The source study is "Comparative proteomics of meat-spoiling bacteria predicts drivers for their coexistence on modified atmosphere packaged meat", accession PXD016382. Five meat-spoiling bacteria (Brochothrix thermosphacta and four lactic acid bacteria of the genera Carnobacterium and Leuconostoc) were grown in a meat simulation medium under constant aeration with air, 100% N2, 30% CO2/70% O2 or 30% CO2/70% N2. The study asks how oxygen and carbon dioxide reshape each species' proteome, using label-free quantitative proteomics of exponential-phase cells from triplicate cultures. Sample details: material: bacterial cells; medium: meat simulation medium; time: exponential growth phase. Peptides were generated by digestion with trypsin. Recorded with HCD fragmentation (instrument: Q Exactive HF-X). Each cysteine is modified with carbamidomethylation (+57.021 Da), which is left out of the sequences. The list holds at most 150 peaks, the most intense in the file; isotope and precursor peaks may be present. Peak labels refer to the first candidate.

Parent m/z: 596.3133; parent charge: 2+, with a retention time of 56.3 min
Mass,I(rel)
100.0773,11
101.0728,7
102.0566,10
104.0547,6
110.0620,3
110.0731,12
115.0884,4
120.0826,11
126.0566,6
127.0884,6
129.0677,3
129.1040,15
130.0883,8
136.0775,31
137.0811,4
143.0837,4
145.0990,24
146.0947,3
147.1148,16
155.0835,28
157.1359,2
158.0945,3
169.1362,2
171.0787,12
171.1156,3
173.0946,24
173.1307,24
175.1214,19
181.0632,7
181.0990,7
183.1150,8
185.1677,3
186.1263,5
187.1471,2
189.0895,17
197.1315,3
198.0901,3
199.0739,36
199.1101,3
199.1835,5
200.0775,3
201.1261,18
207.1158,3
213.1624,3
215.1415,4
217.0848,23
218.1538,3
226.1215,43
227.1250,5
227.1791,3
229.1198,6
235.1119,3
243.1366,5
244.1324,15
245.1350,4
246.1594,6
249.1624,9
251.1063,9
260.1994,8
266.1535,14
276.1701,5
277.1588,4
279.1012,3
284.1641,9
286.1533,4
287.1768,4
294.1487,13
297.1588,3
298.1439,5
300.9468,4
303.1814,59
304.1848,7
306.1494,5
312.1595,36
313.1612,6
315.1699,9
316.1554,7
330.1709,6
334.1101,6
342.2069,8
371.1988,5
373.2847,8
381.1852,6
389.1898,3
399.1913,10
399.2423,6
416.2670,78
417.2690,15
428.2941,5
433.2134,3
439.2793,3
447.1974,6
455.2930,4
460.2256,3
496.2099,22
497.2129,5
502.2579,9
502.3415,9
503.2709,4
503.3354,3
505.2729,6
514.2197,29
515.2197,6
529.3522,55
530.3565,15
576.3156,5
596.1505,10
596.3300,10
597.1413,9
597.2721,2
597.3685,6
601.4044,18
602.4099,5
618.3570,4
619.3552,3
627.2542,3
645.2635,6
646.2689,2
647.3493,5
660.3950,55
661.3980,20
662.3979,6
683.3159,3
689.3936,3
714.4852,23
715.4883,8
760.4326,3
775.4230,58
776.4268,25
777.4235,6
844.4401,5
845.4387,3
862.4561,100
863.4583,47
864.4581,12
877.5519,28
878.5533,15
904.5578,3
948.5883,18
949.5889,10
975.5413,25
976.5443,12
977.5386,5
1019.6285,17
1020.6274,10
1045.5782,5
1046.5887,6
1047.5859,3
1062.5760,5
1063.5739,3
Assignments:
  175.12 y1 +R
  246.16 y2 +A
  303.18 y3 +G
  416.27 y4 +L
  529.35 y5 +I
  660.40 y6 +M
  775.42 y7 +D
  862.46 y8 +S
  975.54 y9 +L
  1062.58 y10 +S
  217.08 b2 +ES
  330.17 b3 +L
  158.09 y1-NH3
  286.15 y3-NH3
  399.24 y4-NH3
  844.44 y8-H2O
  199.07 b2-H2O
  312.16 b3-H2O
  399.19 b4-H2O
  514.22 b5-H2O
  645.26 b6-H2O
  102.06 a1
  189.09 a2
  101.07 int. GA-CO
  129.07 int. GA
  171.12 int. LG
  173.13 int. SL-CO
  183.12 int. SL-H2O
  199.18 int. IL-CO
  201.13 int. SL
  227.18 int. IL
  245.14 int. MI
  298.14 int. LSD-H2O
  316.16 int. LSD
  334.11 int. SDM
  447.20 int. LSDM
  104.05 imm M
  200.08 b2-H2O isotope
  304.18 y3 isotope
  313.16 b3-H2O isotope
  417.27 y4 isotope
  515.22 b5-H2O isotope
  530.36 y5 isotope
  646.27 b6-H2O isotope
  661.40 y6 isotope
  662.40 y6 2nd isotope
  776.43 y7 isotope
  777.42 y7 2nd isotope
  845.44 y8-H2O isotope
  863.46 y8 isotope
  864.46 y8 2nd isotope
  976.54 y9 isotope
  1063.57 y10 isotope
ID: ESLSDMILGAR, probability 99%
Modifications: none | Formula: C49H86N14O18S | Theoretical neutral mass: 1190.5965 Da | Protein match: TetR/AcrR family transcriptional regulator (RAK27_08255, A0AAW9JSY9) | Location: 174-184 | Residues the ladder does not order: none
Probably mixed in: ATAAYLVEIIK (2+, m/z 596.36): y1 147.11, b2 173.09, b3 244.13, y2 260.20, b4 315.17, y3 373.28, y6 714.49, y7 877.55, y8 948.59, y9 1019.63